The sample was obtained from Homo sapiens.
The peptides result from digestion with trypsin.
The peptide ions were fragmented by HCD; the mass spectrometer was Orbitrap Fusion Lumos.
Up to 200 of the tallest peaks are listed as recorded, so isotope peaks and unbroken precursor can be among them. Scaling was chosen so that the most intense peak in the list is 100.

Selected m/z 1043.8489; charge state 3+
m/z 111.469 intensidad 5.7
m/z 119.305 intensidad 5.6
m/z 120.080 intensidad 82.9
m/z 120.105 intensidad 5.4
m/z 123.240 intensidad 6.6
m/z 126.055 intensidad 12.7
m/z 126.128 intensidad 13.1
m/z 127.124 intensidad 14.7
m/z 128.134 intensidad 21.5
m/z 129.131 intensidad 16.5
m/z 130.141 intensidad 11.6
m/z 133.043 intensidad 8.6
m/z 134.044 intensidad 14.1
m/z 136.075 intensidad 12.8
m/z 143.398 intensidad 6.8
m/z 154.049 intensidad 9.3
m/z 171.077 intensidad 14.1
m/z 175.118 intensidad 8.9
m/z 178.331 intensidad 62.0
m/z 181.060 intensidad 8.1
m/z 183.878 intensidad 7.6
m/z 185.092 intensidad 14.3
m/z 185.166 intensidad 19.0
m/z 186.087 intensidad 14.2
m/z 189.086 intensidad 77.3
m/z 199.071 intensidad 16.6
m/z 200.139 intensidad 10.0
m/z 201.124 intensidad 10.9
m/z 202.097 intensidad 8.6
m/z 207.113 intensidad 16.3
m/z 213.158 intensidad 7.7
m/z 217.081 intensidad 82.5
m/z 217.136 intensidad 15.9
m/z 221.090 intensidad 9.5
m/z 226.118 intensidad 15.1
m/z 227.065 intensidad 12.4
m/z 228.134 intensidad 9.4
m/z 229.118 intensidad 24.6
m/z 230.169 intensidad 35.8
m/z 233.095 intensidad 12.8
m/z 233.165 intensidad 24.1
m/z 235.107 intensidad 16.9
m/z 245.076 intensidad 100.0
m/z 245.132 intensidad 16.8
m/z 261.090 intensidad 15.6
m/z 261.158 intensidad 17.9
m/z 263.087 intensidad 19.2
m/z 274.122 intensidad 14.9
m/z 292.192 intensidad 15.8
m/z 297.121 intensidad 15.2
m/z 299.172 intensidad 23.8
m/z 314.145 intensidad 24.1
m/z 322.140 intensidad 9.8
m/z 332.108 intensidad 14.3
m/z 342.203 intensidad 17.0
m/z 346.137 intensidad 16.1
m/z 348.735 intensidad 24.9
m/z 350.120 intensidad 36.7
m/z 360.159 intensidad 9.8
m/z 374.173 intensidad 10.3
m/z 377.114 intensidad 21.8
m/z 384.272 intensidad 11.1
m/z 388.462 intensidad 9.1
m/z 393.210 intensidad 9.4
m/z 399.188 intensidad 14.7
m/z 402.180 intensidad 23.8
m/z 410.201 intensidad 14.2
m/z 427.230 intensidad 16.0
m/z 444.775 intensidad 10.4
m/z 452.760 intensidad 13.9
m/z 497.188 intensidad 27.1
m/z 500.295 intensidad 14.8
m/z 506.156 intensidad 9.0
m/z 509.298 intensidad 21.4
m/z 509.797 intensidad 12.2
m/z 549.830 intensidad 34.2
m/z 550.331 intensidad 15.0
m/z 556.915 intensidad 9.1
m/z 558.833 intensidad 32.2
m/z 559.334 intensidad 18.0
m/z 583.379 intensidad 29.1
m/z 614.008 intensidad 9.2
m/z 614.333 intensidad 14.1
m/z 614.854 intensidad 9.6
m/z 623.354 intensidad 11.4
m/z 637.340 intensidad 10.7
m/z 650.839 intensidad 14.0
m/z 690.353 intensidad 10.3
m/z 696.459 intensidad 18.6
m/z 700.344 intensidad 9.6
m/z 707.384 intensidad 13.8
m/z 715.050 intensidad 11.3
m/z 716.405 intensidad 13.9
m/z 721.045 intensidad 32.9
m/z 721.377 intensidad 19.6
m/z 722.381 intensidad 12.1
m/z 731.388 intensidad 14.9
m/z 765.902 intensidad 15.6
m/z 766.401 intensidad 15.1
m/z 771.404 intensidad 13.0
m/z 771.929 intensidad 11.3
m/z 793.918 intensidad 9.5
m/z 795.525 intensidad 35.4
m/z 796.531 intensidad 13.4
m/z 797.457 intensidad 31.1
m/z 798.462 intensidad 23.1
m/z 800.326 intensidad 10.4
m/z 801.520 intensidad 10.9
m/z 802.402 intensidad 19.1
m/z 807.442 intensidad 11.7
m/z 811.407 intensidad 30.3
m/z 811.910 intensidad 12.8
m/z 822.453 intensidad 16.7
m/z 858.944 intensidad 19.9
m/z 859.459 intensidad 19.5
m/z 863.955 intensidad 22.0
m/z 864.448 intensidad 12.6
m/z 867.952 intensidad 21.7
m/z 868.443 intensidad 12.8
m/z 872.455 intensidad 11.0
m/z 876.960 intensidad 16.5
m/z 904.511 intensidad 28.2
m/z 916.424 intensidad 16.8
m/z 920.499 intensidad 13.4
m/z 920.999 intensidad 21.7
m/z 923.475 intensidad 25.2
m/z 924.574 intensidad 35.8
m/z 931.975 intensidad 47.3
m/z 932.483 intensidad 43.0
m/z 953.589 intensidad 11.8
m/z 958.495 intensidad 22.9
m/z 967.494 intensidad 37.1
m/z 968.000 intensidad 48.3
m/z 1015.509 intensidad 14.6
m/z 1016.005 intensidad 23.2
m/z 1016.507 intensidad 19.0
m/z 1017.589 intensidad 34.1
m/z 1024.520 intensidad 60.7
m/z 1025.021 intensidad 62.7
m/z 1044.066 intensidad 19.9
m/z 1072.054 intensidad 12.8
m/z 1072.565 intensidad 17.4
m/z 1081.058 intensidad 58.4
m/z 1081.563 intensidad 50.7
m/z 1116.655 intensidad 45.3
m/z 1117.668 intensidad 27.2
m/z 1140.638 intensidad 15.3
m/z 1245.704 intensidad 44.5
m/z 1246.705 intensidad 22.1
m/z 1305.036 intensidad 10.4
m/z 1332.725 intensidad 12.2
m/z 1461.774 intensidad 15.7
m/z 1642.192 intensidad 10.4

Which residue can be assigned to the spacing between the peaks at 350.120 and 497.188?
The gap is 147.068, which matches phenylalanine (F), residue mass 147.068.

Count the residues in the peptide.
It contains 25 residues.

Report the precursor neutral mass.
By the relation M = (m/z − 1.00728) × 3, M is 3128.525 Da.

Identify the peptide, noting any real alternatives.
YGTPQK(tmt)LVESEC(cam)LQANLVEMLFSED
Conf.: very high, 99%
Could also be: -

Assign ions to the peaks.
245.076 → y2-H2O
120.080 → imm F
217.081 → internal-ES
189.086 → internal-ES-CO
1025.021 → b16++ M+1
1024.520 → b16++
1081.058 → b17++
1081.563 → b17++ M+1
968.000 → b15++ M+1
931.975 → b14++
1116.655 → b8
1245.704 → b9
932.483 → b14++ M+1
967.494 → b15++
350.120 → y3
230.169 → intact tag
924.574 → internal-PQK(tmt)LVE
795.525 → internal-PQK(tmt)LV
549.830 → b8-H2O++
1017.589 → b7
558.833 → b8++
811.407 → b12++
583.379 → internal-PQK(tmt)
904.511 → b6
1117.668 → b8 M+1
497.188 → y4
923.475 → b14-NH3++
229.118 → internal-VE
233.165 → internal-LF-CO
314.145 → internal-QAN
402.180 → internal-C(cam)LQ
299.172 → internal-ANL
1016.005 → b16-NH3++
958.495 → b15-H2O++
1246.705 → b9 M+1
377.114 → internal-SEC(cam)
867.952 → b13++
128.134 → reporter ion
509.298 → b7++
858.944 → b13-H2O++
263.087 → y2
802.402 → b12-H2O++
185.166 → internal-LV-CO
1016.507 → b16-NH3++ M+1
696.459 → internal-PQK(tmt)L
559.334 → b8++ M+1
261.158 → internal-LF
1072.565 → b17-H2O++ M+1
342.203 → internal-LVE
235.107 → internal-FS
245.132 → internal-ML
199.071 → internal-ES-H2O
129.131 → reporter ion
207.113 → internal-FS-CO
427.230 → internal-LQAN
217.136 → internal-ML-CO
1461.774 → b11
261.090 → internal-EM
226.118 → internal-PQ
550.331 → b8-H2O++ M+1
274.122 → internal-C(cam)L
731.388 → b11++
500.295 → b7-H2O++
127.124 → reporter ion
1015.509 → b16-H2O++
332.108 → y3-H2O
186.087 → internal-AN
134.044 → y1
452.760 → b6++
796.531 → internal-PQK(tmt)LV M+1
126.128 → reporter ion
811.910 → b12++ M+1
1072.054 → b17-H2O++
233.095 → internal-EM-CO
136.075 → imm Y
509.797 → b7++ M+1
1332.725 → b10
130.141 → reporter ion
623.354 → b9++
201.124 → internal-VE-CO
374.173 → internal-EML
200.139 → internal-NL-CO
360.159 → internal-VEM
322.140 → b3
221.090 → b2
228.134 → internal-NL
506.156 → internal-ESEC(cam)
133.043 → imm C(cam)
213.158 → internal-LV

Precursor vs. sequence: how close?
The expected m/z is 1043.8489, making the error 0.0 ppm.